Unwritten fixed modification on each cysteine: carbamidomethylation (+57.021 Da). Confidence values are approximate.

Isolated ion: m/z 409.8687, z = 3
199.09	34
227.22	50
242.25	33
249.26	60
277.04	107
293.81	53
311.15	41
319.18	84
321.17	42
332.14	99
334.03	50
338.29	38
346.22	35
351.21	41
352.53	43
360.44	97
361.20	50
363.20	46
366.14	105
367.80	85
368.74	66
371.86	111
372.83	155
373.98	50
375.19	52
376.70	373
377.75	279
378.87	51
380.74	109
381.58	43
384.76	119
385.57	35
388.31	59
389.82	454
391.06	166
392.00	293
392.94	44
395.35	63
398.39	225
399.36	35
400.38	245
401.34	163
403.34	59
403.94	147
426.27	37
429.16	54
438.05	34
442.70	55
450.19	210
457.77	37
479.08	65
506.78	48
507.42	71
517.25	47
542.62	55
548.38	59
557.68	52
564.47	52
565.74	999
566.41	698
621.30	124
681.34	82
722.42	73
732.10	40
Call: GTGRGGGGGGGGGAPR (fairly high, 85%); other (very low, 15%)
Molecular formula: C46H78N22O18
Mass error: -1.8 ppm
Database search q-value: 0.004
Protein match: Serine/arginine-rich splicing factor 1 (Srsf1, Q6PDM2)
Protein positions: 94-109
Taxon: Mus musculus
Order not shown by the fragments: G1-G6, G7-R16
What each peak is: 371.86 [y10++], 400.38 [y11++ or y4+], 403.94 [p-H2O+++]

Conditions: The origin of the sample is Mus musculus. Recorded for this sample: run type: fraction series; material: testis; extract: phosphopeptides, SCX-IMAC enrichment; fraction: 11. Digestion enzyme: trypsin. Mass spectrometer LTQ Orbitrap, fragmentation CID. The fragment scans are low resolution (about ±0.5 m/z).